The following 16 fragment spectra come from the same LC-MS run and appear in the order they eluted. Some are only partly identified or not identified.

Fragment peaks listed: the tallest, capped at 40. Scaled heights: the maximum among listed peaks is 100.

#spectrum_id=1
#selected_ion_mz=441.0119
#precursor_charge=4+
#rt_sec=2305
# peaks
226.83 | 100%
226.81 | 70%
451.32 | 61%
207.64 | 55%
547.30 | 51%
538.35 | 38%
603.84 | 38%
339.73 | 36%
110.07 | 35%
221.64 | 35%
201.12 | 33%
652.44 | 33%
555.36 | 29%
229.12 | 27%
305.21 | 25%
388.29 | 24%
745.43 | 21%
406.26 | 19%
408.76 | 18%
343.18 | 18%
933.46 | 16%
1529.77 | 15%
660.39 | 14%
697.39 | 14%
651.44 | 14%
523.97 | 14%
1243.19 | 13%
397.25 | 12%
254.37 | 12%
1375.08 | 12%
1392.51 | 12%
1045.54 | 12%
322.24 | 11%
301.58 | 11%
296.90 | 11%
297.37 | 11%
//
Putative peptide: (tmtpro)-HIIGQDN(deam)AK(tmtpro)R (confidence 95%)
Peaks accounted for:
y3++ +AK(tmtpro)R	339.73
y3+++	226.83
y4++ +N(deam)	397.25
y7++ +GQD	547.30
y8++ +I	603.84
y9++ +I	660.39
b1++ +(tmtpro)-H	221.64
b2 +I	555.36
immonium H	110.07
intact tag	305.21

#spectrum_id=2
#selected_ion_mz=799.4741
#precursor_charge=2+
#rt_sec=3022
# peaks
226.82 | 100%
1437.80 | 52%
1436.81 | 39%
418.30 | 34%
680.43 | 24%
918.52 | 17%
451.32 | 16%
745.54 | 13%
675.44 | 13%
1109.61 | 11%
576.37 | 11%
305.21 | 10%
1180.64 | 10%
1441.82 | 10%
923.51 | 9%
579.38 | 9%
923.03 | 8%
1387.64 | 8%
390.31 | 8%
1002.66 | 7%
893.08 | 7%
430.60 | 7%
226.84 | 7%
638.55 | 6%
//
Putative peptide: (tmtpro)-IASVQN(deam)TQK(tmtpro) (confidence 80%) / (tmtpro)-IASVQ(deam)NTQK(tmtpro) (confidence 20%)
These differ only in where the modification sits.
Peaks accounted for under the best match:
y1 +K(tmtpro)	451.32
y2 +Q	579.38
y3 +T	680.43
y5 +QN(deam)	923.51
y7 +SV	1109.61
y8 +A	1180.64
b1 +(tmtpro)-I	418.30
b3 +AS	576.37
b4 +V	675.44
b6 +QN(deam)	918.52
a1	390.31
intact tag	305.21

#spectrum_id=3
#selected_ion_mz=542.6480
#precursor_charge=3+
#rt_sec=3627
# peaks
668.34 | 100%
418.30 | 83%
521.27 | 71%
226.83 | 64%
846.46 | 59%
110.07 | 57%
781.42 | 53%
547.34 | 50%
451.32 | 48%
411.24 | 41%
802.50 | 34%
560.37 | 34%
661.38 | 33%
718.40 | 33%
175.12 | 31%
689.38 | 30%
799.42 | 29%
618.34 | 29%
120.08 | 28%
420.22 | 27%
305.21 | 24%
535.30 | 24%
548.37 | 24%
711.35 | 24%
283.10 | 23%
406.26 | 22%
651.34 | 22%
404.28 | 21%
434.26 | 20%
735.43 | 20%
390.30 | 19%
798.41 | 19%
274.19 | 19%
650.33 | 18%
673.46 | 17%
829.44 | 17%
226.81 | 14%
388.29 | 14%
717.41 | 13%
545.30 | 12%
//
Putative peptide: (tmtpro)-VVGLEINAN(deam)HVR (confidence 80%) / (tmtpro)-VVGLEIN(deam)ANHVR (confidence 15%)
These differ only in where the modification sits.
Peaks accounted for under the best match:
y1 +R	175.12
y2 +V	274.19
y3 +H	411.24
y6 +NAN(deam)	711.35
b1 +(tmtpro)-V	404.28
b3 +VG	560.37
b4 +L	673.46
b5 +E	802.50
b11-H2O++	717.41
immonium H	110.07
intact tag	305.21

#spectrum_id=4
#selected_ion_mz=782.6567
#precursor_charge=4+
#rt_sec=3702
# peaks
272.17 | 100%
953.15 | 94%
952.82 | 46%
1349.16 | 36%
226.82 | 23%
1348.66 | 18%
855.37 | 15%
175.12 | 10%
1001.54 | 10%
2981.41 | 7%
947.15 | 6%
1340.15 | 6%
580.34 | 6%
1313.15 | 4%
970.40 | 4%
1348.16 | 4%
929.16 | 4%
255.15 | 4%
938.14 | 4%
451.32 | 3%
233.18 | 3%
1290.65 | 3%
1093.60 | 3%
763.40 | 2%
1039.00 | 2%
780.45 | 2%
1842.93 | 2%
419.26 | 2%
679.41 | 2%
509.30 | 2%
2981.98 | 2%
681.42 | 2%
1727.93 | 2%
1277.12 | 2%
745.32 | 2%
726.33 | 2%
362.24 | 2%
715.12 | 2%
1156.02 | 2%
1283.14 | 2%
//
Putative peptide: (tmtpro)-GFAVTPPELTK(tmtpro)DDERYPGHDPR plus a sodium ion in place of a proton (+21.982 Da), site not determined (confidence 40%)
Peaks accounted for:
y1 +R	175.12
y2 +P	272.17
b1 +(tmtpro)-G	362.24
b2 +F	509.30
b3 +A	580.34
b4 +V	679.41
b5 +T	780.45
b13++	1001.54
b20+++	952.82
y2-NH3	255.15
b20+++ iso1	953.15

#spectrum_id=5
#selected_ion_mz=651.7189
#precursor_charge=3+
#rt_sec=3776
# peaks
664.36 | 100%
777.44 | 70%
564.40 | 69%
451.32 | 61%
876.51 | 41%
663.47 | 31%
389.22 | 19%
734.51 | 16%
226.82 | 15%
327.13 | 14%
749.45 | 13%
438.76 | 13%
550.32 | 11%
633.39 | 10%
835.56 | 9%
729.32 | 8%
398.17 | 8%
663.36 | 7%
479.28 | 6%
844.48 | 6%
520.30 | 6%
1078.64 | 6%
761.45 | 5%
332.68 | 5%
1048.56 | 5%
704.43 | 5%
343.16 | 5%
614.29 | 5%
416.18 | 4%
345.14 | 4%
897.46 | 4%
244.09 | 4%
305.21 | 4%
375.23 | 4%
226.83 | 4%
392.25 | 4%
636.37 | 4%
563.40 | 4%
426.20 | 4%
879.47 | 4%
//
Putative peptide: (tmtpro)-SSANIVNGATAVIK(tmtpro) (confidence 90%)
Peaks accounted for:
y1 +K(tmtpro)	451.32
y2 +I	564.40
y3 +V	663.47
y4 +A	734.51
y5 +T	835.56
b1 +(tmtpro)-S	392.25
b2 +S	479.28
b3 +A	550.32
b4 +N	664.36
b5 +I	777.44
b6 +V	876.51
a4	636.37
a5	749.45
intact tag	305.21

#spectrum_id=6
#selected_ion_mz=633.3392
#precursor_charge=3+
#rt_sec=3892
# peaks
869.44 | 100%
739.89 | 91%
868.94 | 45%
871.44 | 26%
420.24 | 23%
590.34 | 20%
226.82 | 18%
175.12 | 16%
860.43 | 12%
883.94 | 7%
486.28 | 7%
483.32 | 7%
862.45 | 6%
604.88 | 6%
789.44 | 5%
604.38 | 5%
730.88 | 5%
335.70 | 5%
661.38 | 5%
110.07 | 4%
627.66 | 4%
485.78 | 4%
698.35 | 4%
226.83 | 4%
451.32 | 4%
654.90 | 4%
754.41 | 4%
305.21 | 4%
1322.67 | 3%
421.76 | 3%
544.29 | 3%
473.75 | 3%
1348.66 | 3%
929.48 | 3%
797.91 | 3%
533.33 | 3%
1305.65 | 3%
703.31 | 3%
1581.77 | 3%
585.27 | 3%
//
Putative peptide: no peptide assigned

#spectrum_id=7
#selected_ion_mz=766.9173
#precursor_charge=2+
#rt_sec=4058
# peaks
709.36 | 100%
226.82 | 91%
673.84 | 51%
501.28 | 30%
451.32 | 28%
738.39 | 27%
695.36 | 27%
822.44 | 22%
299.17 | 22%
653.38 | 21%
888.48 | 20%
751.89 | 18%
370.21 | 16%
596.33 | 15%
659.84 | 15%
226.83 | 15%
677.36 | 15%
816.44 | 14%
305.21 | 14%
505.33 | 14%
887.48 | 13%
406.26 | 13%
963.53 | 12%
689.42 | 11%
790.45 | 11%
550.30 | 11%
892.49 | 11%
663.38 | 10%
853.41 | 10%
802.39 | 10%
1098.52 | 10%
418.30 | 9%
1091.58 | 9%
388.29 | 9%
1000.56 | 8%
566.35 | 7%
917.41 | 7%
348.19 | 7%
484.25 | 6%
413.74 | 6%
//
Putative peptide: NALAYLAYSDK(tmtpro) (confidence 99%)
Peaks accounted for:
y1 +K(tmtpro)	451.32
y2 +D	566.35
y3 +S	653.38
y4 +Y	816.44
y5 +A	887.48
y6 +L	1000.56
b3 +NAL	299.17
b4 +A	370.21
intact tag	305.21

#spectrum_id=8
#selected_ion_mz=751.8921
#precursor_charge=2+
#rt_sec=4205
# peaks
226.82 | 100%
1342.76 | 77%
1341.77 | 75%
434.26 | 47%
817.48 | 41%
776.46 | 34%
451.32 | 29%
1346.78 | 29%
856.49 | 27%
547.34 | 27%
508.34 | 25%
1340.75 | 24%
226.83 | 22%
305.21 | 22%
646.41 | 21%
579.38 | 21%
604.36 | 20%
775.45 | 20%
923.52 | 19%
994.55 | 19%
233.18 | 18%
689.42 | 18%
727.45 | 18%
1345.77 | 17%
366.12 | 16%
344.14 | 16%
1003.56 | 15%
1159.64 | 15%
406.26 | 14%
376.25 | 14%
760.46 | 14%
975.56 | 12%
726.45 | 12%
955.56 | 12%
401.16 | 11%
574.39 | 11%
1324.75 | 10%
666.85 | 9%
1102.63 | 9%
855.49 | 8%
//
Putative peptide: (tmtpro)-AVVDAGWVGHGM (confidence 99%)
Peaks accounted for:
y3 +HGM	344.14
y4 +G	401.16
b1 +(tmtpro)-A	376.25
b3 +VV	574.39
b4 +D	689.42
b5 +A	760.46
b6 +G	817.48
b7 +W	1003.56
b8 +V	1102.63
b9 +G	1159.64
a7	975.56
intact tag	305.21

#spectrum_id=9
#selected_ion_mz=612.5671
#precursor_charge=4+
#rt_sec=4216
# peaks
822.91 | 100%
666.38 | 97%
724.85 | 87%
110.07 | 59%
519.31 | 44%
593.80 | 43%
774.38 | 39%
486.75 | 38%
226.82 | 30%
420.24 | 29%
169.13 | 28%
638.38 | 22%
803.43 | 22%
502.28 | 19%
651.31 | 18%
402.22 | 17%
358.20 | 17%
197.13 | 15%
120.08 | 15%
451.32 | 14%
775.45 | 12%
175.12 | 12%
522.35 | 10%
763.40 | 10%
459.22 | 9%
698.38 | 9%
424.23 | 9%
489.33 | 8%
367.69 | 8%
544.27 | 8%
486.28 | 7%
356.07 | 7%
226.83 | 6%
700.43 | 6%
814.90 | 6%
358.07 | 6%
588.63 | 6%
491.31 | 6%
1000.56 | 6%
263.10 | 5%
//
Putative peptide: (tmtpro)-DVFHPVFDVDQQ(deam)GRPVMR (confidence 60%) / (tmtpro)-DVFHPVFDVDQ(deam)QGRPVMR (confidence 40%)
These differ only in where the modification sits.
Peaks accounted for under the best match:
y1 +R	175.12
y4 +PVM	502.28
y6++ +GR	358.20
y8++ +QQ(deam)	486.75
y9++ +D	544.27
y10++ +V	593.80
y11++ +D	651.31
y12++ +F	724.85
y13++ +V	774.38
y14++ +P	822.91
b1 +(tmtpro)-D	420.24
b2 +V	519.31
b3 +F	666.38
b4 +H	803.43
b4++	402.22
y6-NH3	698.38
a2	491.31
a3	638.38
int. PV-CO	169.13
int. PV	197.13
int. FD	263.10
int. PVFD	459.22
immonium H	110.07
immonium F	120.08

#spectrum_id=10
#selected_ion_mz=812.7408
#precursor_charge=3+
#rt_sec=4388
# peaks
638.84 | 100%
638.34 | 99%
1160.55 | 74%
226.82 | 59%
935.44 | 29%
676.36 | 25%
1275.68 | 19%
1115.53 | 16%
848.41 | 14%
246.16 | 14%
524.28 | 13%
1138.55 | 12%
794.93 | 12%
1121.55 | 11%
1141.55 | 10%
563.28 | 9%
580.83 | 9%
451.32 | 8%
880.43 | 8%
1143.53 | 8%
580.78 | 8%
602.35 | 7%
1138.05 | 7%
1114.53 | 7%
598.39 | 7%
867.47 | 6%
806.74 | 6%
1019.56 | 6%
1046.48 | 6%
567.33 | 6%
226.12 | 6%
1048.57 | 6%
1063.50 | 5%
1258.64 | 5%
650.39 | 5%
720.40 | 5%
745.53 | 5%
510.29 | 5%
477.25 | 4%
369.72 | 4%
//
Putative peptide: (tmtpro)-RFEFYLDPQSGDISTEAR via the M+1 peak (confidence 99%)
Peaks accounted for:
y2 +AR	246.16
y5 +STE	563.28
y6 +I	676.36
y8 +GD	848.41
y9 +S	935.44
y10 +Q	1063.50
y11 +P	1160.55
y11++	580.78
b5++	524.28
b6++ +L	580.83
b7 +D	1275.68
b7++	638.34
b12++	880.43
y10-NH3	1046.48
y11-NH3	1143.53
b3-NH3	720.40
b4-NH3	867.47
b7-NH3	1258.64
prec-NH3+++	806.74
int. PQ	226.12
b7++ iso1	638.84

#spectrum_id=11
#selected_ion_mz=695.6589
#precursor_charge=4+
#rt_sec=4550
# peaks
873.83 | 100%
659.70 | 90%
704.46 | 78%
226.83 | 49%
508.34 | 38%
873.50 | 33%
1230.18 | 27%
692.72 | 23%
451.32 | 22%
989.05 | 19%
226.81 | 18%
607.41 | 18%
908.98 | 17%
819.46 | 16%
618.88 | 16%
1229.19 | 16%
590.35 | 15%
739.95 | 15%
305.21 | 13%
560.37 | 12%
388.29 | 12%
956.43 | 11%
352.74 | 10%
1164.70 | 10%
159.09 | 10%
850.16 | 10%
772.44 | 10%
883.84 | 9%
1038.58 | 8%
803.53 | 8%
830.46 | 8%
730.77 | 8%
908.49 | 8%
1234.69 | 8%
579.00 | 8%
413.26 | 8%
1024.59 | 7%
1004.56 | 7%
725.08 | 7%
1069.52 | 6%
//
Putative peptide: (tmtpro)-GLDVK(tmtpro)DLEHPIEVPVGK(tmtpro) plus a sodium ion in place of a proton (+21.982 Da), site not determined (confidence 90%)
Peaks accounted for:
y1 +K(tmtpro)	451.32
y2 +G	508.34
y3 +V	607.41
y4 +P	704.46
y4++	352.74
y5 +V	803.53
y8 +PIE(na)	1164.70
y11++ +LEH	772.44
y14+++ +VK(tmtpro)D	730.77
b3 +(tmtpro)-GLD	590.35
b6++ +VK(tmtpro)D	618.88
b8++ +LE	739.95
b12++	989.05
b12+++	659.70
b13++ +V	1038.58
b13+++	692.72
b14+++ +P	725.08
intact tag	305.21

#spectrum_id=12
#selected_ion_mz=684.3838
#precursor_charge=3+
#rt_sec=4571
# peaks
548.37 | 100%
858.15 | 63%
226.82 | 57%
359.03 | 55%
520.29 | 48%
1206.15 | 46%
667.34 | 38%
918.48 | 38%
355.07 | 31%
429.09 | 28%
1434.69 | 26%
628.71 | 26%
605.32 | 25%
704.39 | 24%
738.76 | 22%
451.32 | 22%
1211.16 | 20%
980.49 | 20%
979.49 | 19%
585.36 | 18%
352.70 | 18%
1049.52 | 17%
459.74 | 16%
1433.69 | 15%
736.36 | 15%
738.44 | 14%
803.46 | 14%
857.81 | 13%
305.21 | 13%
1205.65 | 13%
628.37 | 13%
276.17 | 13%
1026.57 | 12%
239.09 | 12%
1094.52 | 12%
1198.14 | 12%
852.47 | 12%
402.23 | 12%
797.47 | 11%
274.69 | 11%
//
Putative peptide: (tmtpro)-N(deam)GQVVDMLNGAVPK(tmtpro) (confidence 90%) / (tmtpro)-NGQ(deam)VVDMLNGAVPK(tmtpro) (confidence 5%)
These differ only in where the modification sits.
Peaks accounted for under the best match:
y1 +K(tmtpro)	451.32
y2 +P	548.37
y2++	274.69
b3 +(tmtpro)-N(deam)GQ	605.32
b4 +V	704.39
b5 +V	803.46
b6 +D	918.48
b7 +M	1049.52
intact tag	305.21

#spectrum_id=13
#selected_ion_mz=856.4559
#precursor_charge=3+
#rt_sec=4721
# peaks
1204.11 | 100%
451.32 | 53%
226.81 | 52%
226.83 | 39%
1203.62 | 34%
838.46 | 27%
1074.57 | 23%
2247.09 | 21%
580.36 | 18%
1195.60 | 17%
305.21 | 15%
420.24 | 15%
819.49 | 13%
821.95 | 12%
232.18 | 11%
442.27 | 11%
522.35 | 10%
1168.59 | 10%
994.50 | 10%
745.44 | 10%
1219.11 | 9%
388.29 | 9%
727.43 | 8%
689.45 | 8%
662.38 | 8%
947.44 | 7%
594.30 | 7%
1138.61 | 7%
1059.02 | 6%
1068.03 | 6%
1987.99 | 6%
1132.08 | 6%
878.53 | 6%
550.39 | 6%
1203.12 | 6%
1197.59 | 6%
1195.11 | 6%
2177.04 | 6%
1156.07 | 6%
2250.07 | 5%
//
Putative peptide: (tmtpro)-DFGSVDNFK(tmtpro)AEFEK(tmtpro) + a sodium ion in place of a proton (+21.982 Da) (site open) (confidence 40%)
Peaks accounted for:
y1 +K(tmtpro)	451.32
y2 +E	580.36
y3 +F	727.43
y8++	821.95
y13++	1074.57
b1 +(tmtpro)-D	420.24
b12	1987.99
b12++	994.50
b13++ +E	1059.02
intact tag	305.21

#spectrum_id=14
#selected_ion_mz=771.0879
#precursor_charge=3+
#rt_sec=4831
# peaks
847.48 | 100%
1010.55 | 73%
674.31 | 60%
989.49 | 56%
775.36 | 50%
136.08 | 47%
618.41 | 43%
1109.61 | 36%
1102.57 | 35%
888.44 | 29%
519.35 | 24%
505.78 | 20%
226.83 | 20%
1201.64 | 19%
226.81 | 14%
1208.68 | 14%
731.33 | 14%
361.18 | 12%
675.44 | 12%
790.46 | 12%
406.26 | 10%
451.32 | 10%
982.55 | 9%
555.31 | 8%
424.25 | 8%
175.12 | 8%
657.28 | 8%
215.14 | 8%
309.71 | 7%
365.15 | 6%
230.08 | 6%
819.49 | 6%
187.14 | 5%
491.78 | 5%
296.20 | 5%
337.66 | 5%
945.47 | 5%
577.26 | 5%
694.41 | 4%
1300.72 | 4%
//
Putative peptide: (tmtpro)-TLVGN(deam)GYVVITITPSEGER via the M+1 peak (confidence 90%)
Peaks accounted for:
y1 +R	175.12
y3 +GE	361.18
y5 +SE	577.26
y6 +P	674.31
y6++	337.66
y7 +T	775.36
y8 +I	888.44
y9 +T	989.49
y10 +I	1102.57
y11 +V	1201.64
y12 +V	1300.72
b1 +(tmtpro)-T	406.26
b2 +L	519.35
b3 +V	618.41
b4 +G	675.44
b5 +N(deam)	790.46
b6 +G	847.48
b7 +Y	1010.55
b8 +V	1109.61
b9 +V	1208.68
y6-NH3	657.28
a6	819.49
a7	982.55
int. IT-CO	187.14
int. IT	215.14
int. GN(deam)G	230.08
immonium Y	136.08

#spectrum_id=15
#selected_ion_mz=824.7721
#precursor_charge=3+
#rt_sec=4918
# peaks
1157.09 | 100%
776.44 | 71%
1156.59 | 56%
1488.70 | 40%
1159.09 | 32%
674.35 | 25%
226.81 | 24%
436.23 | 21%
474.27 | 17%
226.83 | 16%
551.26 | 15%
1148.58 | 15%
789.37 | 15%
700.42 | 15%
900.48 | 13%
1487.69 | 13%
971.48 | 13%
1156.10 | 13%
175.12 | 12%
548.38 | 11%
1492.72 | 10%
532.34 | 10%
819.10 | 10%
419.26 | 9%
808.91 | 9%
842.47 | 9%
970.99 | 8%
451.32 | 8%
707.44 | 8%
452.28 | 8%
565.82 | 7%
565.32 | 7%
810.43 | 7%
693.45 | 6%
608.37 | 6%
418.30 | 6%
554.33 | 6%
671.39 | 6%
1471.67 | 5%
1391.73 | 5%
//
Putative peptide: (tmtpro)-NIPVELHVLLNDDAETPTR + a sodium ion in place of a proton (+21.982 Da) (site open) (confidence 40%)
Peaks accounted for:
y1 +R	175.12
y4 +TPT	474.27
y6 +AE	674.35
y7 +D	789.37
y17++	970.99
b1 +(tmtpro)-N	419.26
b2 +I	532.34
b7++	565.32
b9++ +VL	671.39
b12++ +LND	842.47
b11-NH3++	776.44
prec-NH3+++	819.10
b7++ iso1	565.82
y17++ iso1	971.48

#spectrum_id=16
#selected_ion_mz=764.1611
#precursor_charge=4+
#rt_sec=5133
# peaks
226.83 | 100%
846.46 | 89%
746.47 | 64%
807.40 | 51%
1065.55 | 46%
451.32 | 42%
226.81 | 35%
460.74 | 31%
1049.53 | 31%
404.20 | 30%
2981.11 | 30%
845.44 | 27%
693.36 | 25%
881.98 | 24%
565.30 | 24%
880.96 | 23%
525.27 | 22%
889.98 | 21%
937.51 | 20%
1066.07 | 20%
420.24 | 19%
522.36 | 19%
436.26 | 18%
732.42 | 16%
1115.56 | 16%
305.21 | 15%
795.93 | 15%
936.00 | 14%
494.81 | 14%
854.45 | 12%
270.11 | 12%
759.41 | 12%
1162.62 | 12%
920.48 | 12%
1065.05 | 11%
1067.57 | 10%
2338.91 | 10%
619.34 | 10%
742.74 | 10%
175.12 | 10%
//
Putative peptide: (tmtpro)-MEQNLELLATAETW(ox)DNGK(tmtpro)PIR (confidence 35%)
Peaks accounted for:
y1 +R	175.12
y6++	494.81
y12++	854.45
y13++ +A	889.98
y16++ +ELL	1067.57
b1 +(tmtpro)-M	436.26
b2 +E	565.30
b3 +Q	693.36
b4 +N	807.40
b5 +L	920.48
b6 +E	1049.53
b7 +L	1162.62
y10-H2O++	759.41
y12-H2O++	845.44
y13-H2O++	880.96
y14-H2O++	937.51
intact tag	305.21

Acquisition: Proteins were proteolysed with trypsin. The instrument was Orbitrap Fusion Lumos.